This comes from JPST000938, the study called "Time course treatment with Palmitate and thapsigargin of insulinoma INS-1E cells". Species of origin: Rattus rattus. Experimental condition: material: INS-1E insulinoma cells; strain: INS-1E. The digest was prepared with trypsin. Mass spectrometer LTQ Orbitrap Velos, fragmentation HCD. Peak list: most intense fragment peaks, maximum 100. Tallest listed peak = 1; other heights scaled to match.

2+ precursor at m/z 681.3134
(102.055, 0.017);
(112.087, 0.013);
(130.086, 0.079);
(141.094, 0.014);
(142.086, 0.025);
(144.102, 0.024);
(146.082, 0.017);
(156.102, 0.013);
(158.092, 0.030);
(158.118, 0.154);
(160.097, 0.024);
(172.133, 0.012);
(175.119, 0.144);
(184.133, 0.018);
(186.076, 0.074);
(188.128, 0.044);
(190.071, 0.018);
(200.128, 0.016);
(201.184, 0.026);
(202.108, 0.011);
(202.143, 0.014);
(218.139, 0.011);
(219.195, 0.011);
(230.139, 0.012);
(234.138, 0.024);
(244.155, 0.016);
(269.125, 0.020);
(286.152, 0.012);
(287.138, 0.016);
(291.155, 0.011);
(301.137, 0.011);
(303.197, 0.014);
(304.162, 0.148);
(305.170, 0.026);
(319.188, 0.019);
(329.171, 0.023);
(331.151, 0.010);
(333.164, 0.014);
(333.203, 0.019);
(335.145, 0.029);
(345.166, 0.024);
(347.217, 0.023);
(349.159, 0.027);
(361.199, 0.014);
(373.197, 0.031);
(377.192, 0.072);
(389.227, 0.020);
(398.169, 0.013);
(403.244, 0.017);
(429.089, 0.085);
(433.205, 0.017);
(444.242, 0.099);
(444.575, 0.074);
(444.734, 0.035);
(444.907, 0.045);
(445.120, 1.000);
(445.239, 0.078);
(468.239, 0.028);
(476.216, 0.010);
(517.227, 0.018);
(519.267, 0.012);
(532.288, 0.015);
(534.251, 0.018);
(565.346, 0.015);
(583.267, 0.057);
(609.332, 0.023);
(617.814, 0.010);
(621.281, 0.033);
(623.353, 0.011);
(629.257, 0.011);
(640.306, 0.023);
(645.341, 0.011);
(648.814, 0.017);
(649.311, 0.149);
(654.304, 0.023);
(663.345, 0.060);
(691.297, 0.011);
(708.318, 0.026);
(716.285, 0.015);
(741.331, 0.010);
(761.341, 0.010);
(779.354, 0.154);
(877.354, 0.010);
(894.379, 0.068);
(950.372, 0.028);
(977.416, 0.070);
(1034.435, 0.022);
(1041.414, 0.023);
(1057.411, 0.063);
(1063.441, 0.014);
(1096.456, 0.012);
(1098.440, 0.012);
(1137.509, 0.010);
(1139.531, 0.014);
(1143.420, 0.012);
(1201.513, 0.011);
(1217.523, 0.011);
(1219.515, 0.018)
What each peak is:
y7: 779.354
y2: 304.162
y1: 175.119
y8: 894.379
b2: 583.267
y5: 621.281
y1-NH3: 158.092
b1: 468.239
y6: 708.318
y2 isotope: 305.170
b3: 654.304
y4: 534.251
y4-NH3: 517.227
y3: 433.205
imm(E): 102.055
y2-NH3: 287.138
imm(R-NH3): 112.087
y2-H2O: 286.152
y6-NH3: 691.297
y7-H2O: 761.341
b4: 741.331
y8-NH3: 877.354
Candidate: (itraq8)-M(diox)DASSTEER
Probability correct: 90%
Modifications: an iTRAQ 8-plex tag on the N-terminus and dioxidation on M1; Molecular formula: C45[13C]7H88N15[15N]O24S; Calculated mass: 1360.6083 Da; Precursor mass error: +2.9 ppm; Share of listed intensity explained: 22%; Cleavages seen: 8 of 8; Precursor neutral mass: 1360.612 Da; Order not shown by the fragments: none